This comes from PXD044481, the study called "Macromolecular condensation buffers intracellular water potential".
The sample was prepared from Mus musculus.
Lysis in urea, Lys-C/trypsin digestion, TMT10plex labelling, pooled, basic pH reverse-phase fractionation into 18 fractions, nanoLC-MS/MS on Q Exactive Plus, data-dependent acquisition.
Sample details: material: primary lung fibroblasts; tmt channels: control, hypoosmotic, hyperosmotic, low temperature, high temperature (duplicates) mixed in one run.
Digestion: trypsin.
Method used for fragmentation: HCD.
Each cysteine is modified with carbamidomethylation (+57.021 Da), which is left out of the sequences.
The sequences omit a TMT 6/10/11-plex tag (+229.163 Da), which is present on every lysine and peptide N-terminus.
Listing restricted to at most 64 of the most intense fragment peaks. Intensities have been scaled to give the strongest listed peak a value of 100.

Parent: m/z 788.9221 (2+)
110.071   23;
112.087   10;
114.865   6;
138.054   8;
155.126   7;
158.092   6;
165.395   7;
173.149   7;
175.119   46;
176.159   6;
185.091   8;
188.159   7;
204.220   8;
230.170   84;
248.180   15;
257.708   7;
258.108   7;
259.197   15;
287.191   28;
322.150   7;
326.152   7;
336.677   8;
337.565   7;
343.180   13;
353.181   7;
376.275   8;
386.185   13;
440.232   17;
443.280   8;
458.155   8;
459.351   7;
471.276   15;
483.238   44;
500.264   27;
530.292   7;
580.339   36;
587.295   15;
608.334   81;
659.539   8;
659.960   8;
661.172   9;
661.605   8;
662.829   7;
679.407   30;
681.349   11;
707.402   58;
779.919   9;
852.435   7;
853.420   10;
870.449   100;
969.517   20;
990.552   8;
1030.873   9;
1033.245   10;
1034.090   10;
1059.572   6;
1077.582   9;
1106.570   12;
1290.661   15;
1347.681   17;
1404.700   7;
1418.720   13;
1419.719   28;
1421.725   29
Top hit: GPSHVPSVSPPMR
Est. probability: 0.90
Other contenders: none
Modified residues: only the fixed ones | Calculated mass: 1575.8394 Da | Mass error: -6.2 ppm | Organism: Mus musculus | Observed mass: 1575.830 Da | Order not shown by the fragments: P2-S3, P6-V8, P10-M12
What each peak is: 110.071 imm(H), 112.087 imm(R-NH3), 158.092 y(1)-NH3, 175.119 y(1), 185.091 int. PS, 230.170 tag ion, 259.197 a(1), 287.191 b(1), 322.150 int. PSH, 326.152 int. PPM, 386.185 y(3)-NH3, 443.280 a(3), 471.276 b(3), 483.238 y(4)-NH3, 500.264 y(4), 530.292 b(9)-H2O^2+, 580.339 a(4), 587.295 y(5), 608.334 b(4), 679.407 a(5), 707.402 b(5), 779.919 prec-H2O^2+, 852.435 y(8)-H2O, 853.420 y(8)-NH3, 870.449 y(8), 969.517 y(9), 990.552 b(8), 1059.572 b(9)-H2O, 1077.582 b(9), 1106.570 y(10), 1290.661 y(12)